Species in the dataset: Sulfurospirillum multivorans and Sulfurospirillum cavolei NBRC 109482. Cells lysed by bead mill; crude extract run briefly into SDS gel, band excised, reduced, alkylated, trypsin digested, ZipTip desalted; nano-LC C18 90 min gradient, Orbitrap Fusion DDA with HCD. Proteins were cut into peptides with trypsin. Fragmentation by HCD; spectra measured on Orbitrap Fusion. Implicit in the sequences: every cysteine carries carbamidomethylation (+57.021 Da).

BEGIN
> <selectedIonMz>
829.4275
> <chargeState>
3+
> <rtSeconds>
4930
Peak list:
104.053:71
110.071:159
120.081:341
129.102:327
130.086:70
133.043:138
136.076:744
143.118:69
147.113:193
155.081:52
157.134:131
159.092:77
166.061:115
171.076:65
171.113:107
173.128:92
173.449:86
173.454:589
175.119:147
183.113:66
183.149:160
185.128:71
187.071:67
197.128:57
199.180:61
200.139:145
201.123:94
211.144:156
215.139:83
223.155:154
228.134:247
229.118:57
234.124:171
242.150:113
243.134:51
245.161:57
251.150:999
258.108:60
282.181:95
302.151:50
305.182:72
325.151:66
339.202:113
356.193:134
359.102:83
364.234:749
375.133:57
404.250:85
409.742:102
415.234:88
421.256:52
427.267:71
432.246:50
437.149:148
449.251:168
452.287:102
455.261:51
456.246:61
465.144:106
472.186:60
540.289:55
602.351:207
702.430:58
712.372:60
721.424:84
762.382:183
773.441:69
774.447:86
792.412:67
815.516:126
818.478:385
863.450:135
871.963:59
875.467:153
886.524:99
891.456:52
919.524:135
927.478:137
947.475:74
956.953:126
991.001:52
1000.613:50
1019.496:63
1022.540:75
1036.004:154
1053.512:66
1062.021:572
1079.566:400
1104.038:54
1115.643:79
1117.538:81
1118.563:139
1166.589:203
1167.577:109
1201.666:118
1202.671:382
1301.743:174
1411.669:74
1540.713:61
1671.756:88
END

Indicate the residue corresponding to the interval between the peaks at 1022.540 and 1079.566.
The spacing of 57.026 matches glycine (G), whose residue mass is 57.021.

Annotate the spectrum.
| m/z | ion |
|---|---|
| 147.113 | y1 |
| 602.351 | y5 |
| 762.382 | y6 |
| 875.467 | y7 |
| 1022.540 | y8 |
| 1079.566 | y9 |
| 1166.589 | y10 |
| 1411.669 | y12 |
| 1540.713 | y13 |
| 1671.756 | y14 |
| 956.953 | y17++ |
| 1062.021 | y19++ |
| 1118.563 | y20++ |
| 251.150 | b2 |
| 364.234 | b3 |
| 702.430 | b7 |
| 815.516 | b8 |
| 129.102 | y1-H2O |
| 130.086 | y1-NH3 |
| 1053.512 | y19-NH3++ |
| 223.155 | a2 |
| 242.150 | internal-IAG |
| 282.181 | internal-PIA |
| 339.202 | internal-PIAG |
| 375.133 | internal-MEN |
| 452.287 | internal-PIAGI |
| 456.246 | internal-PETK |
| 104.053 | immonium M |
| 110.071 | immonium H |
| 120.081 | immonium F |
| 133.043 | immonium C(cam) |

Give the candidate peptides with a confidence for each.
- LHIPIAGIMENMSGFICPETKK (prob. 99%)
Further peaks fit a co-eluting peptide: GGLQVSDLILEVDGIK [z=2] - b3 228.134, b4 356.193, y4 432.246, b5 455.261, y7 773.441, y8 886.524, y11 1201.666